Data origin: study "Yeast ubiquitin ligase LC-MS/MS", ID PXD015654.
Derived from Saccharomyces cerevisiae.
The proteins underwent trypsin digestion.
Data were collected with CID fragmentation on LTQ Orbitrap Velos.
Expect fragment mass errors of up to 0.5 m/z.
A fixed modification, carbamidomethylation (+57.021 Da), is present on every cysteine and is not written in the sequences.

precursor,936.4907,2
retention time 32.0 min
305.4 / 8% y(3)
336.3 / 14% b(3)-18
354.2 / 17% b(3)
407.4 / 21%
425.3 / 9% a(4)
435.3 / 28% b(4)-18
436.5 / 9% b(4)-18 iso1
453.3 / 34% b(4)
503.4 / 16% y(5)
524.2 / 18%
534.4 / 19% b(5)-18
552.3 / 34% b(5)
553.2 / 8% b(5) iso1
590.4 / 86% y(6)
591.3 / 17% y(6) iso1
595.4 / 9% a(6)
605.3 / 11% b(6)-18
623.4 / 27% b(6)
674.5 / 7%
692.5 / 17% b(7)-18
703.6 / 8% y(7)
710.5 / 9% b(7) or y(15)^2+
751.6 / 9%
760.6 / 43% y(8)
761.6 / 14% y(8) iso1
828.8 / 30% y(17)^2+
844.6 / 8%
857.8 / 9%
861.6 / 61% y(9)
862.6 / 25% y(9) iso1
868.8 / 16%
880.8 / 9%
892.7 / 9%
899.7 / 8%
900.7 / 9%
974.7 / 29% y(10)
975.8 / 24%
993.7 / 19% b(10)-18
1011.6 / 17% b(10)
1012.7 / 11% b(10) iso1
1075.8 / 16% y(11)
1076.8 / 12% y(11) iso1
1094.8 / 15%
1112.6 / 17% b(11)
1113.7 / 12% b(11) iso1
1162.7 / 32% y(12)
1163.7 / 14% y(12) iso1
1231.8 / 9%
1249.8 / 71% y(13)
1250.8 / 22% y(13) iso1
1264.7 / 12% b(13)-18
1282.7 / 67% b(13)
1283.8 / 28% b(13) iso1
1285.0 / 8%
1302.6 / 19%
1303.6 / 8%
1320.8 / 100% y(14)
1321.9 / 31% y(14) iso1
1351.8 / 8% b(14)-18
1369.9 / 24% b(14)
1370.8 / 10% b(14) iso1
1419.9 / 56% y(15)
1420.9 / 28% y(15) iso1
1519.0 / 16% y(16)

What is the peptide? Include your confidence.
* ESHVVASSTLTGISPTSAK	99%

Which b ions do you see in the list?
b3, b4, b5, b6, b10, b11, b13 and b14.